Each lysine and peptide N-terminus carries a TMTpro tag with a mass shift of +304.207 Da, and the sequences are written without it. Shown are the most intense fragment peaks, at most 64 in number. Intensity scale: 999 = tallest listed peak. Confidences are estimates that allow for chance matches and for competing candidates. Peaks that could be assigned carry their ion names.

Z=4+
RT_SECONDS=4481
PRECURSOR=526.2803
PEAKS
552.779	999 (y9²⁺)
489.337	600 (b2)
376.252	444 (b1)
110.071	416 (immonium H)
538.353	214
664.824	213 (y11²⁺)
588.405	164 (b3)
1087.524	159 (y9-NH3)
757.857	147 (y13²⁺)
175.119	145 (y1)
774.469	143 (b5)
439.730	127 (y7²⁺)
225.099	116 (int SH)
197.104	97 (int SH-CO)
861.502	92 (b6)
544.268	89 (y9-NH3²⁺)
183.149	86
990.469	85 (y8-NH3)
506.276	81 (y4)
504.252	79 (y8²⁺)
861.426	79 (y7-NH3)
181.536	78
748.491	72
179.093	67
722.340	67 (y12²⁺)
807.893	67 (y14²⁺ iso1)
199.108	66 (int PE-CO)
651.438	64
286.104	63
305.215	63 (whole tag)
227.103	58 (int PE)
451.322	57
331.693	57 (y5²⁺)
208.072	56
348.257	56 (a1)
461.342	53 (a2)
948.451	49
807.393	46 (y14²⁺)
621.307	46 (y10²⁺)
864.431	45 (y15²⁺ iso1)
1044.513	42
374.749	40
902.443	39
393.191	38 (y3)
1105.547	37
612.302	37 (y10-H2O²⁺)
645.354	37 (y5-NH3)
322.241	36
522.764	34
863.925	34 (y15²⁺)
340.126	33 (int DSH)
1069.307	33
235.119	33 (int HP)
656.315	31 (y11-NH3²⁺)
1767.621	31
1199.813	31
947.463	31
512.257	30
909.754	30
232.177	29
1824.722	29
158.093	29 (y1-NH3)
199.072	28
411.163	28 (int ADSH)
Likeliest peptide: ALVADSHPESERISMR [99%]
Molecular formula: C82[13C]7H149N25[15N]2O29S | Calculated monoisotopic mass: 2101.0911 Da | Share of listed intensity explained: 80% | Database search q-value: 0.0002 | From protein: Spectrin beta chain, non-erythrocytic 1 (Sptbn1, Q62261) | Protein's organism: Mus musculus | Neutral mass: 2101.092 Da

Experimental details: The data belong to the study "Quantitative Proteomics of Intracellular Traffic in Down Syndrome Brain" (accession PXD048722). Sample origin: Mus musculus. Recorded for this sample: strain: Ts65Dn x B6C3F1 offspring; material: cerebral cortex synaptic fraction; extract: Triton-insoluble synaptic fraction. Proteins were digested with trypsin. The spectra were recorded on Orbitrap Fusion.